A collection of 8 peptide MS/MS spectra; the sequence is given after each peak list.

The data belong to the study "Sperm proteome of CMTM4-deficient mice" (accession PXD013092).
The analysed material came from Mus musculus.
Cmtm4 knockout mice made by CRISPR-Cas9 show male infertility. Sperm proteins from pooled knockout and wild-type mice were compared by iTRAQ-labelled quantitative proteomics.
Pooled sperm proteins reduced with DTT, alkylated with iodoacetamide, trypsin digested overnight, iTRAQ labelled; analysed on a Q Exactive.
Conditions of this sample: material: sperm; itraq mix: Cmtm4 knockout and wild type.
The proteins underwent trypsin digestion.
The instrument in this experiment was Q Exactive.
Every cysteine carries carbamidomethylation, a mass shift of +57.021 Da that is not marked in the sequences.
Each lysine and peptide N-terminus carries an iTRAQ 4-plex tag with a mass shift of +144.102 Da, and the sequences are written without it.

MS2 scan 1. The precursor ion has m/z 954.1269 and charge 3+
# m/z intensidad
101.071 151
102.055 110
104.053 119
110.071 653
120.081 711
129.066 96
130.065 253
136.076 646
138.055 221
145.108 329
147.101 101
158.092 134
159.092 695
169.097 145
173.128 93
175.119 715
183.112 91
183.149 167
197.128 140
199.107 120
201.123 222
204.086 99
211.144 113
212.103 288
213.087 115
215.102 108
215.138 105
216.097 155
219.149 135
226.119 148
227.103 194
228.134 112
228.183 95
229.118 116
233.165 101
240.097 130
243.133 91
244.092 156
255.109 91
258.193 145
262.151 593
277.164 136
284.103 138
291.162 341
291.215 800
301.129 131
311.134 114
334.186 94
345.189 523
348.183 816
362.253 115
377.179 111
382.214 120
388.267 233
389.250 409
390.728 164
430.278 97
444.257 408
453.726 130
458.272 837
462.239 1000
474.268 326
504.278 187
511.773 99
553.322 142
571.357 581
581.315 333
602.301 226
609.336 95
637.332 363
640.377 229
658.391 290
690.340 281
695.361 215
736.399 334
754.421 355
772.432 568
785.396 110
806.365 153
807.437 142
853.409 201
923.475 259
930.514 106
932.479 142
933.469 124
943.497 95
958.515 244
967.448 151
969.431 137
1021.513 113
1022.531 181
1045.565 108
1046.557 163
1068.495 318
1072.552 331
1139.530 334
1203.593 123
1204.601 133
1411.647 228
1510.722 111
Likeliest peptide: AEILSNWNMFVGSQATNYGEDLTR
Match confidence: confident, 99%
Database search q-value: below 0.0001; From protein: Reticulocalbin-3 (Rcn3, Q8BH97); Species: Mus musculus
Peak labels: imm Q at 101.071, imm E at 102.055, imm M at 104.053, imm F at 120.081, imm Y at 136.076, cleaved tag at 145.108, y1-NH3+ at 158.092, imm W at 159.092, y1+ at 175.119, b2+ at 345.189, y3+ at 389.250, a3+ at 430.278, b3+ at 458.272, y4+ at 504.278, b4+ at 571.357, b5-H2O+ at 640.377, b5+ at 658.391, y6+ at 690.340, b6-H2O+ at 754.421, b6+ at 772.432, y7+ at 853.409, a7+ at 930.514, b7+ at 958.515, y8+ at 967.448, y9+ at 1068.495, b8+ at 1072.552, y10+ at 1139.530, b9+ at 1203.593, b9+ M+1 at 1204.601, y13+ at 1411.647, y14+ at 1510.722

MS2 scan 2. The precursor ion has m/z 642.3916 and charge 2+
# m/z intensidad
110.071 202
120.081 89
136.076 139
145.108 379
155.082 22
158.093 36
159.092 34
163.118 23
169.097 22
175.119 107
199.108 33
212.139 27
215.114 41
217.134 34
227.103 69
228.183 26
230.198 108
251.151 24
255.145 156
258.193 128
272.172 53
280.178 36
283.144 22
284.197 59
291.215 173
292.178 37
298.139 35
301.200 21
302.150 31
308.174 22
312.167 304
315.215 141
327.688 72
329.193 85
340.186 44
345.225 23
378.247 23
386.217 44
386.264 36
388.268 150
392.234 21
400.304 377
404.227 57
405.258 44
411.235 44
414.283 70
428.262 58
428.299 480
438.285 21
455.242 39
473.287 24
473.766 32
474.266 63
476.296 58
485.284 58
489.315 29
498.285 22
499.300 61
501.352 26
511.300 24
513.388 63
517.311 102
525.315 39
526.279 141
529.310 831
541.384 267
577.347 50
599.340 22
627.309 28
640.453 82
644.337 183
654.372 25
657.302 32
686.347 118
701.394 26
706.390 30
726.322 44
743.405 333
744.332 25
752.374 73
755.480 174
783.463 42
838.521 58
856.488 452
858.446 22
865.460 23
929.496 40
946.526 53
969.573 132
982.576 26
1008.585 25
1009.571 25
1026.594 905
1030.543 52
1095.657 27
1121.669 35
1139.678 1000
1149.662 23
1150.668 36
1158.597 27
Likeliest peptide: LGLLVDTVGPR
Match confidence: confident, 99%
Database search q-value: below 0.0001; From protein: Carboxypeptidase Q (Cpq, Q9WVJ3); Species: Mus musculus
Peak labels: cleaved tag at 145.108, internal GP at 155.082, y1-NH3+ at 158.093, y1+ at 175.119, a1+ at 230.198, y2-NH3+ at 255.145, b1+ at 258.193, y2+ at 272.172, internal GLL at 284.197, y3-NH3+ at 312.167, b2+ at 315.215, y3+ at 329.193, a3+ at 400.304, y4-NH3+ at 411.235, y4+ at 428.262, b3+ at 428.299, y5-H2O+ at 511.300, a4+ at 513.388, y5+ at 529.310, b4+ at 541.384, y6-NH3+ at 627.309, b5+ at 640.453, y6+ at 644.337, y7+ at 743.405, b6+ at 755.480, b7-H2O+ at 838.521, y8+ at 856.488, y9+ at 969.573, y10-H2O+ at 1008.585, y10-NH3+ at 1009.571, y10+ at 1026.594

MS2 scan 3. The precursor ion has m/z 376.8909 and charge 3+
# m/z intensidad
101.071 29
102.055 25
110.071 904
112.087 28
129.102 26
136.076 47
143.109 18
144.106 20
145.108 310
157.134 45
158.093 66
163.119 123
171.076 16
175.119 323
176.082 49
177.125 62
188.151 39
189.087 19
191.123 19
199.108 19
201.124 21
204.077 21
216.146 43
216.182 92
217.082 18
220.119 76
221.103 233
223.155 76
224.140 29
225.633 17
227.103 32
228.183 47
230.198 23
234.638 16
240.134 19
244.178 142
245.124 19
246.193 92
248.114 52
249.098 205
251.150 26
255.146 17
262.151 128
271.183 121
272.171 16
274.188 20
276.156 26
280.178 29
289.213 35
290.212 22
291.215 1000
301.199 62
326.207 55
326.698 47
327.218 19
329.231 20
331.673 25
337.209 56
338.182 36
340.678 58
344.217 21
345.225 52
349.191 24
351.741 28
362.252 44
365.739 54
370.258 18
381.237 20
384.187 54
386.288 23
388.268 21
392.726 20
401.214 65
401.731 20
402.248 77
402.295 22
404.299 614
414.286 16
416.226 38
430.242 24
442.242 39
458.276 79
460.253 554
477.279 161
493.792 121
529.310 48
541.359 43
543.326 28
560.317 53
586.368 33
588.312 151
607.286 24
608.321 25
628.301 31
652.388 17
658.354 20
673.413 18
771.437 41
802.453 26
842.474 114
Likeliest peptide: VTDQHIK
Match confidence: confident, 99%
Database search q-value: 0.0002; From protein: Leucine rich repeat containing 37A (Lrrc37a, B1AWG4); Species: Mus musculus
Peak labels: imm Q at 101.071, imm H at 110.071, cleaved tag at 145.108, internal TD-CO at 189.087, a1+ at 216.182, internal TD at 217.082, internal HI-CO at 223.155, b1+ at 244.178, internal HI at 251.150, y5+++ at 262.151, y3++ at 271.183, y1-NH3+ at 274.188, y1+ at 291.215, y4-NH3++ at 326.698, b2-H2O+ at 327.218, b2+ at 345.225, y2-H2O+ at 386.288, y5++ at 392.726, y2+ at 404.299, b3-H2O+ at 442.242, b3+ at 460.253, y3+ at 541.359, a4+ at 560.317, b4+ at 588.312, y4-NH3+ at 652.388

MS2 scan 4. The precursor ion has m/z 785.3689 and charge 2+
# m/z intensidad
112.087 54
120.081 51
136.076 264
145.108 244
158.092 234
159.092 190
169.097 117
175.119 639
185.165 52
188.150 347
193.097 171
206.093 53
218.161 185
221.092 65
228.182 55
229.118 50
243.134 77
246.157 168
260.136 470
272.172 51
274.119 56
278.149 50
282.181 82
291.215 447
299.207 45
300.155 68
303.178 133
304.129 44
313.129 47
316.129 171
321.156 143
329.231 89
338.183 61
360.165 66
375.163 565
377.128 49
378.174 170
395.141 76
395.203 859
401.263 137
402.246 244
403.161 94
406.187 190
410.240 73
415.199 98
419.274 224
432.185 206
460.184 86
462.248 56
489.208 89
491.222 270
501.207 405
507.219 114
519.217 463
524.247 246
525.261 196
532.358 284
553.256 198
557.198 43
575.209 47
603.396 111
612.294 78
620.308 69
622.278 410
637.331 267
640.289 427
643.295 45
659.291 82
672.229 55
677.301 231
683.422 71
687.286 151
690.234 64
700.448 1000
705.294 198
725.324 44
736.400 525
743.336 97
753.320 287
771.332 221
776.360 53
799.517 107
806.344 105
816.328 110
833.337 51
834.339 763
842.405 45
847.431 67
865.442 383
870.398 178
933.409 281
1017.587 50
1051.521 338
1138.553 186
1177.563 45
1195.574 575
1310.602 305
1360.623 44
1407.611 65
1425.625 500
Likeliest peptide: DDGSWEVIEGYR
Match confidence: confident, 99%
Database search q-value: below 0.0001; From protein: Glutamate dehydrogenase 1, mitochondrial (Glud1, P26443); Species: Mus musculus
Peak labels: imm R-NH3 at 112.087, imm Y at 136.076, cleaved tag at 145.108, y1-NH3+ at 158.092, imm W at 159.092, y1+ at 175.119, internal GY-CO at 193.097, internal GY at 221.092, internal EV at 229.118, internal IE at 243.134, b1+ at 260.136, internal SW at 274.119, internal IEG at 300.155, internal WE at 316.129, y2-NH3+ at 321.156, y2+ at 338.183, b2+ at 375.163, y3-NH3+ at 378.174, y3+ at 395.203, internal SWE at 403.161, internal WEV at 415.199, b3+ at 432.185, internal GSWE at 460.184, a4+ at 491.222, b4-H2O+ at 501.207, y4-NH3+ at 507.219, b4+ at 519.217, y4+ at 524.247, y5-NH3+ at 620.308, y5+ at 637.331, a5+ at 677.301, b5-H2O+ at 687.286, b5+ at 705.294, y6+ at 736.400, parent-H2O++ at 776.360, a6+ at 806.344, b6-H2O+ at 816.328, b6+ at 834.339, y7-H2O+ at 847.431, y7+ at 865.442, b7+ at 933.409, y8+ at 1051.521, y9+ at 1138.553, y10-H2O+ at 1177.563, y10+ at 1195.574, y11+ at 1310.602

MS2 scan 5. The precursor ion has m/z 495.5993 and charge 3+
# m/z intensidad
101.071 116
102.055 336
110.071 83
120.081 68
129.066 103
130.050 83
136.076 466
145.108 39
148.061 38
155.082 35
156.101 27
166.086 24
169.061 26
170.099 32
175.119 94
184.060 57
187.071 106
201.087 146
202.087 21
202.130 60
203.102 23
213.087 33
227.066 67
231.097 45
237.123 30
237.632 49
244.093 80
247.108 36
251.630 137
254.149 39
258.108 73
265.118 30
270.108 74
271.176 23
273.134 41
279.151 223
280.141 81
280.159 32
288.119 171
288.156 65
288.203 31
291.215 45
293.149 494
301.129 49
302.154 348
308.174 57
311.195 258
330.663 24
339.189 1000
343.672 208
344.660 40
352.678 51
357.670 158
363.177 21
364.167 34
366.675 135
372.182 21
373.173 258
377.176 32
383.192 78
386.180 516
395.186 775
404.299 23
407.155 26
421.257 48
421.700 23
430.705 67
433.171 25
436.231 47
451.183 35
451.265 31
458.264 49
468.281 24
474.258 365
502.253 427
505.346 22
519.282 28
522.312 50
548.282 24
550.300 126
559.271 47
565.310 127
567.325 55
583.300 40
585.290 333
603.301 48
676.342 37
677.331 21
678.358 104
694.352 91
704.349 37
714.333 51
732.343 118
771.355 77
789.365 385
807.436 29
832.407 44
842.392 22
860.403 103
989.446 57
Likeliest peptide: YLEQLENYLR
Match confidence: probable, 90%
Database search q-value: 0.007; From protein: Translin-associated factor X-interacting protein 1 (Tsnaxip1, Q99P25); Species: Mus musculus
Peak labels: imm Q at 101.071, imm E at 102.055, imm Y at 136.076, cleaved tag at 145.108, y1+ at 175.119, y2-NH3+ at 271.176, y2+ at 288.203, b1+ at 308.174, b2+ at 421.257, y3+ at 451.265, y4-NH3+ at 548.282, b3+ at 550.300, y4+ at 565.310, y5-H2O+ at 676.342, y5-NH3+ at 677.331, b4+ at 678.358, y5+ at 694.352, y6+ at 807.436

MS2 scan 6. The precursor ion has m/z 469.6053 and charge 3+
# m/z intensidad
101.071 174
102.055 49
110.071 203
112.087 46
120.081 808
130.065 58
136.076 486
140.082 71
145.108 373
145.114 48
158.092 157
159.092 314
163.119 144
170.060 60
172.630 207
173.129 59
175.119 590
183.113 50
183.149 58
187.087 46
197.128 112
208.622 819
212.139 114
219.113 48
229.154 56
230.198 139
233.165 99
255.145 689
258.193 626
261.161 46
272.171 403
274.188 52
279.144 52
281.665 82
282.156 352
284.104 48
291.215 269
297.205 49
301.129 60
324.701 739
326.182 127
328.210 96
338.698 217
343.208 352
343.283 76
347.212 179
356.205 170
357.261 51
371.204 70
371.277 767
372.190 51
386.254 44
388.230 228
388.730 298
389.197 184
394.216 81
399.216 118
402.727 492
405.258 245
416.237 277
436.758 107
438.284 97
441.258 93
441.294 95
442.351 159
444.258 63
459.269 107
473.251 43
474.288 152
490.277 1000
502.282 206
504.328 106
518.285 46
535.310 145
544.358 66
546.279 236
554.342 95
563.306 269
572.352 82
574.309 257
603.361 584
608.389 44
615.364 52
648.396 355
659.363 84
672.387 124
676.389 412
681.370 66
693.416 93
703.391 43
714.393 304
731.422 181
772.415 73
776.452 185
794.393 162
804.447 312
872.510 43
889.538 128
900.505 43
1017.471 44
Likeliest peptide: RDFLQLFAPR
Match confidence: confident, 99%
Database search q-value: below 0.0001; From protein: Transforming growth factor beta-1-induced transcript 1 protein (Tgfb1i1, Q62219); Species: Mus musculus
Peak labels: imm Q at 101.071, imm R-NH3 at 112.087, imm F at 120.081, cleaved tag at 145.108, y1-NH3+ at 158.092, y1+ at 175.119, b2++ at 208.622, internal FA at 219.113, internal FL-CO at 233.165, y2-NH3+ at 255.145, internal FL at 261.161, y2+ at 272.171, b3++ at 282.156, y3-NH3+ at 326.182, b4++ at 338.698, y3+ at 343.208, b5-NH3++ at 394.216, b5++ at 402.727, b2+ at 416.237, b6++ at 459.269, y4-NH3+ at 473.251, y4+ at 490.277, a3+ at 535.310, b3-NH3+ at 546.279, b3+ at 563.306, y5+ at 603.361, a4+ at 648.396, b4-NH3+ at 659.363, b4+ at 676.389, y6-NH3+ at 714.393, y6+ at 731.422, a5+ at 776.452, b5+ at 804.447, b6-NH3+ at 900.505

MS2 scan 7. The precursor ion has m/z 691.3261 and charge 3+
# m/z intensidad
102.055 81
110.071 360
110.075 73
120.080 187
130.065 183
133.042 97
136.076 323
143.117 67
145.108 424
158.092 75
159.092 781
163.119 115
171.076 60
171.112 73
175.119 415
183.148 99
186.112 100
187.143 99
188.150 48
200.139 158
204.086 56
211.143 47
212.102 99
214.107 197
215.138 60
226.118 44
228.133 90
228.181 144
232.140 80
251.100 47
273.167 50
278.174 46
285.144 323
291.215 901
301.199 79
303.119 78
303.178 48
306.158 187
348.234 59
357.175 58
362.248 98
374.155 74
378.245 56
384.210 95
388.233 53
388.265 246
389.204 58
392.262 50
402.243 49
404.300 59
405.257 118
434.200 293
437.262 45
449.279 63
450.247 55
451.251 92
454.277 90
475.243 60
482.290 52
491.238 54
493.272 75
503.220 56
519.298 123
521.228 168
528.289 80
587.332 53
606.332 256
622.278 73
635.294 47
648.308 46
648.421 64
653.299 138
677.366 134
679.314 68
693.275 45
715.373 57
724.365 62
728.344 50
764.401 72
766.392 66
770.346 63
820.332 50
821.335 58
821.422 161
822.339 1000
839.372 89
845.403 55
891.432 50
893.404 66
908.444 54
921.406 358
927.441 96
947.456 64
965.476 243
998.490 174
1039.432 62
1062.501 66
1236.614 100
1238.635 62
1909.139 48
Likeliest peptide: SSDSWDVWGSGSASNNK
Match confidence: confident, 99%
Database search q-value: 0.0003; From protein: ADP-ribosylation factor GTPase-activating protein 1 (Arfgap1, Q9EPJ9); Species: Mus musculus
Peak labels: cleaved tag at 145.108, imm W at 159.092, b1+ at 232.140, y1+ at 291.215, y2-NH3+ at 388.233, y2+ at 405.257, b3+ at 434.200, b4-H2O+ at 503.220, y3+ at 519.298, b4+ at 521.228, y4+ at 606.332, y5+ at 677.366, y6+ at 764.401, y7+ at 821.422, b6+ at 822.339, y8-NH3+ at 891.432, b7+ at 921.406, y9-H2O+ at 947.456, y9+ at 965.476

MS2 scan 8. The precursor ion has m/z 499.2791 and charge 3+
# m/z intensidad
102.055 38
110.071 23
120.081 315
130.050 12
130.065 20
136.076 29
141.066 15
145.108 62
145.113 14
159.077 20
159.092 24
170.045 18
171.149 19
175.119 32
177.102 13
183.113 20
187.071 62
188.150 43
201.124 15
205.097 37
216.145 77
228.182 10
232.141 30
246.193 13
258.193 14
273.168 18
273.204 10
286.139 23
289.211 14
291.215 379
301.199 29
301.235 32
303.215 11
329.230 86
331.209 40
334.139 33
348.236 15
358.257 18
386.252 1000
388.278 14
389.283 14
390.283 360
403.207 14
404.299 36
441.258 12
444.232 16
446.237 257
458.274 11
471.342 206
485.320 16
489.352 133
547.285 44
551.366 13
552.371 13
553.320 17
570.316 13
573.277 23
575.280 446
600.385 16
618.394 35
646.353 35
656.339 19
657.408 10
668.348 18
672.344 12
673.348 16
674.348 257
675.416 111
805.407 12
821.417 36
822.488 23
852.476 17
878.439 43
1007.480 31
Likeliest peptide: SVDEVFGEVVK
Match confidence: confident, 99%
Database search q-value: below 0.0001; From protein: UMP-CMP kinase (Cmpk1, Q9DBP5); Species: Mus musculus
Peak labels: imm E at 102.055, imm F at 120.081, cleaved tag at 145.108, internal GE-CO at 159.077, internal FG-CO at 177.102, internal GE at 187.071, internal FG at 205.097, b1+ at 232.141, y1-H2O+ at 273.204, internal GEV at 286.139, y1+ at 291.215, a2+ at 303.215, b2+ at 331.209, internal FGE at 334.139, y2+ at 390.283, b3+ at 446.237, y3-H2O+ at 471.342, y3+ at 489.352, a4+ at 547.285, b4+ at 575.280, y4-H2O+ at 600.385, y4+ at 618.394, a5+ at 646.353, b5-H2O+ at 656.339, y5-H2O+ at 657.408, b5+ at 674.348, y5+ at 675.416, b6+ at 821.417, y6+ at 822.488, b7+ at 878.439, b8+ at 1007.480